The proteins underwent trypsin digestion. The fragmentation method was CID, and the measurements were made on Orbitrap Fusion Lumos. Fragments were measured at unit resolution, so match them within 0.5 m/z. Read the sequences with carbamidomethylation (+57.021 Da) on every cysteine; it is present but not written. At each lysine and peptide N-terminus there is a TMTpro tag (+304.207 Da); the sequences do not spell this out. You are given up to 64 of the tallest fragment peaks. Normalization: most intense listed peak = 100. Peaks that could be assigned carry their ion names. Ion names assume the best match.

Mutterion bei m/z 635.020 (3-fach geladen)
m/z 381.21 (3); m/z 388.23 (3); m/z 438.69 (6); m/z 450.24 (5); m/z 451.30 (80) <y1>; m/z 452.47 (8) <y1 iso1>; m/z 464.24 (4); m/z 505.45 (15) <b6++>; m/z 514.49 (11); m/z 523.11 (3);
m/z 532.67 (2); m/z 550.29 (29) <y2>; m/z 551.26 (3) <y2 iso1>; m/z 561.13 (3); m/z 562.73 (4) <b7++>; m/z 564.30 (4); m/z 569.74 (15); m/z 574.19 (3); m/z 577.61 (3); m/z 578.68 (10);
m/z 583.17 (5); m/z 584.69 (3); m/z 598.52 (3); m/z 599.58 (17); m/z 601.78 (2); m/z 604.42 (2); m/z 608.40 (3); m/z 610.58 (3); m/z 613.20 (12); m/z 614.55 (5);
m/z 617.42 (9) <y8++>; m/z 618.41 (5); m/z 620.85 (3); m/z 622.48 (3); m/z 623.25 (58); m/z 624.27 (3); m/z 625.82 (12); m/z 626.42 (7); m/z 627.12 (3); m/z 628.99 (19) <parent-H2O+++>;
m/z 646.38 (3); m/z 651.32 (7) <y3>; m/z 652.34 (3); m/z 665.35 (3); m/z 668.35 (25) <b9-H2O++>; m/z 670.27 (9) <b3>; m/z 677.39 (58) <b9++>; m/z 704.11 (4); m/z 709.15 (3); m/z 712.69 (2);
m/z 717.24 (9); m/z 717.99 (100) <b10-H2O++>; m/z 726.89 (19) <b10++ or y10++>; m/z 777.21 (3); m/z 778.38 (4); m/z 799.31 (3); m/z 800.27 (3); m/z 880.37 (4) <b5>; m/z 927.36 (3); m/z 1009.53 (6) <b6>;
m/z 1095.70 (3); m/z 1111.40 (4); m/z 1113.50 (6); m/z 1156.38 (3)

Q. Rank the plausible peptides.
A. FMSPLEDQTVK
Confidence: firm

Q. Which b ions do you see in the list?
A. b3, b5, b6, b7 and b9.

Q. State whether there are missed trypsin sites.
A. No missed sites.

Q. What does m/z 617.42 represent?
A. Identity of m/z 617.42: y8++ - the last 8 residues (PLEDQTVK), charge 2+.